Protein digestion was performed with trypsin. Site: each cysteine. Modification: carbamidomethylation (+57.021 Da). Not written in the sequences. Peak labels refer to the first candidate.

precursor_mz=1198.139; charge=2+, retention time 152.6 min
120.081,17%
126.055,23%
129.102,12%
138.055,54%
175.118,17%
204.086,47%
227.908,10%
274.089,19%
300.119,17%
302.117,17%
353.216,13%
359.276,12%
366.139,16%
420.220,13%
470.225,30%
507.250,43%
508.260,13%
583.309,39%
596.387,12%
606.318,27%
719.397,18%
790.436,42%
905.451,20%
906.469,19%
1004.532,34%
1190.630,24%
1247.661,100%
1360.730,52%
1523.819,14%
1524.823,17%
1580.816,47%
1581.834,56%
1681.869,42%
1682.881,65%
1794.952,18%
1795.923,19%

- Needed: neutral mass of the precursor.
  2394.263 Da, from (m/z − 1.00728) × 2.

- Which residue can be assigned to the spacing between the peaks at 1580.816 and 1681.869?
  gap=101.053; residue=threonine (T); residue mass=101.048

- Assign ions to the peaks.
  m/z 175.12: y1 +R
m/z 420.22: y4 +STG
m/z 507.25: y5 +S
m/z 606.32: y6 +V
m/z 719.40: y7 +I
m/z 790.44: y8 +A
m/z 1004.53: y10 +VD
m/z 1190.63: y12 +SV
m/z 1247.66: y13 +G
m/z 1360.73: y14 +L
m/z 1580.82: y16 +GY
m/z 1681.87: y17 +T
m/z 1794.95: y18 +L
m/z 300.12: b3-H2O
m/z 470.23: b5-H2O
m/z 583.31: b6-H2O
m/z 1682.88: y17 13C

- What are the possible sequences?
  ETSLGLLTGYLGSVVDAIVSSTGR (99%)

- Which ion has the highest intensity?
  At m/z 1247.661: y13, corresponding to the last 13 residues (GSVVDAIVSSTGR), charge 1+.

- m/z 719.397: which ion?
  Peak m/z 719.397 -> y7: the last 7 residues (IVSSTGR), charge 1+.